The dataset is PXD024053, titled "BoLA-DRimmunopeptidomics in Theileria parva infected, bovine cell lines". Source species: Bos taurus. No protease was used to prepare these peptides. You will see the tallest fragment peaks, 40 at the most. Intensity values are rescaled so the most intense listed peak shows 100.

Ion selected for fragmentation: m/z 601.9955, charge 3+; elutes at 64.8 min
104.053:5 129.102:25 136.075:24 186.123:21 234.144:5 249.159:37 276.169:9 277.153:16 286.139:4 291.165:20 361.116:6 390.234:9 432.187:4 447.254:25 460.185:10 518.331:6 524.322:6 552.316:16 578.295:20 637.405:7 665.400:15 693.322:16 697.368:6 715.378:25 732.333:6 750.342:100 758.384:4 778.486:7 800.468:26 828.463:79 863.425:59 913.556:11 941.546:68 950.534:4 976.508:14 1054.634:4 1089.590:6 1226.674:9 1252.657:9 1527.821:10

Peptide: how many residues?
16 residues long.

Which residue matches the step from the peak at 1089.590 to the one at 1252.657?
gap=163.067; residue=tyrosine (Y); residue mass=163.063

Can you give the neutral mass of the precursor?
1802.965 Da, found by subtracting 1.00728 from the m/z and multiplying the difference by 3.

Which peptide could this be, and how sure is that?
{"YIFKYIIIGDMGVGKS": "high, 99%"}

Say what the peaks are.
104.05 [imm M], 136.08 [imm Y], 186.12 [internal-GK], 234.14 [y2], 249.16 [a2], 276.17 [internal-FK], 277.15 [b2], 286.14 [internal-IGD], 291.17 [y3], 361.12 [internal-GDMG], 390.23 [y4], 447.25 [y5], 518.33 [internal-KYII], 524.32 [a4], 552.32 [b4], 578.30 [y6], 693.32 [y7], 697.37 [b5-H2O], 715.38 [b5], 732.33 [y8-H2O], 750.34 [y8], 800.47 [a6], 828.46 [b6], 863.43 [y9], 913.56 [a7], 941.55 [b7], 976.51 [y10], 1054.63 [b8], 1089.59 [y11], 1226.67 [b10], 1252.66 [y12], 1527.82 [y14]

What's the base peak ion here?
Ion y8 is the peak at m/z 750.342: the last 8 residues (GDMGVGKS), charge 1+.

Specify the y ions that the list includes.
y2, y3, y4, y5, y6, y7, y8, y9, y10, y11, y12 and y14.